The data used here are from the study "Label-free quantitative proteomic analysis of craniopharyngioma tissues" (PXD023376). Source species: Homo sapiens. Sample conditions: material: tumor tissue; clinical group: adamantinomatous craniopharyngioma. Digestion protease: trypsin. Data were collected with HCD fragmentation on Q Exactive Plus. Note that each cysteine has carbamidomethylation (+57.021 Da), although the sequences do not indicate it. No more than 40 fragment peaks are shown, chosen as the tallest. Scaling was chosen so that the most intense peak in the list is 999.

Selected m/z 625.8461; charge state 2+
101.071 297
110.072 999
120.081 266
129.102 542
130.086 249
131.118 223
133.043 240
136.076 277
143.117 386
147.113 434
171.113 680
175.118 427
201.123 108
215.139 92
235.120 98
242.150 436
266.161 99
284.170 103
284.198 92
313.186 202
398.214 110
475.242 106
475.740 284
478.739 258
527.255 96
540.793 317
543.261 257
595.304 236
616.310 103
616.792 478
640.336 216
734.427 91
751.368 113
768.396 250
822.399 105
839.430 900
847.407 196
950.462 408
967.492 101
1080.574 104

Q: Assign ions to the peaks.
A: 101.07 [imm. Q]; 110.07 [imm. H]; 129.10 [y(1)-H2O]; 130.09 [y(1)-NH3]; 143.12 [a(2)]; 147.11 [y(1)]; 171.11 [b(2)]; 242.15 [internal LQ]; 266.16 [y(2)-H2O]; 284.17 [y(2)]; 284.20 [b(3)]; 313.19 [internal ALQ]; 398.21 [y(3)]; 475.24 [y(8)-H2O++]; 475.74 [y(8)-NH3++]; 527.26 [y(4)]; 540.79 [y(9)++]; 640.34 [y(5)]; 751.37 [y(6)-NH3]; 768.40 [y(6)]; 822.40 [y(7)-NH3]; 839.43 [y(7)]; 950.46 [y(8)-NH3]; 967.49 [y(8)]; 1080.57 [y(9)]

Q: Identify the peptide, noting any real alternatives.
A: VALQAQIENHK - almost certain

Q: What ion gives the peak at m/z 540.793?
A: m/z 540.793 corresponds to y(9)++, i.e. the last 9 residues (LQAQIENHK), charge 2+.

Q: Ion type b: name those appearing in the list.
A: b2 and b3.

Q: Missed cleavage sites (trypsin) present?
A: No missed cleavages.

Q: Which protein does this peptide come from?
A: Nesprin-2 (SYNE2, Q8WXH0), residues 4770 to 4780.